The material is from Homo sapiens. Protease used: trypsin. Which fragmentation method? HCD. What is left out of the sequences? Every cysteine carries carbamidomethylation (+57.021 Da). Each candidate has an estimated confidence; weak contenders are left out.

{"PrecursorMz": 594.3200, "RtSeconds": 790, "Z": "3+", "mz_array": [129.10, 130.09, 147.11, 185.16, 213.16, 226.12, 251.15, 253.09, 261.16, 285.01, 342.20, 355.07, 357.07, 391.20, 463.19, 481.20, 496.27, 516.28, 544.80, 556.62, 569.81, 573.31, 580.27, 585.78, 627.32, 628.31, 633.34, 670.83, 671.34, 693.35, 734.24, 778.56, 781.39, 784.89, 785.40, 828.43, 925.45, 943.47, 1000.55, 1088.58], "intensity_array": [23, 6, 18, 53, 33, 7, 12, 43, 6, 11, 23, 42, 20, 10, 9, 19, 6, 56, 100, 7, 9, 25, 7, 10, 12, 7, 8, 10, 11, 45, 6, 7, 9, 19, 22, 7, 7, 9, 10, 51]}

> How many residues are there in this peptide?
16 residues in total.

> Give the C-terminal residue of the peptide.
It is lysine (K).

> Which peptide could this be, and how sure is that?
  LVEVHDPPLHQPSANK - confident, 99%

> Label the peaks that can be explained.
544.80: y10^2, 516.28: y5, 185.16: a2, 1088.58: y10, 693.35: b6, 253.09: internal HD, 213.16: b2, 573.31: internal PPLHQ, 342.20: b3, 129.10: y1-H2O, 785.40: y14^2 iso1, 784.89: y14^2, 481.20: internal EVHD, 147.11: y1, 251.15: internal LH, 627.32: y6-NH3, 391.20: y7^2, 1000.55: b9, 670.83: y12^2, 781.39: y7, 633.34: b11^2, 556.62: y15^3, 226.12: internal QP, 130.09: y1-NH3, 261.16: y2, 496.27: y9^2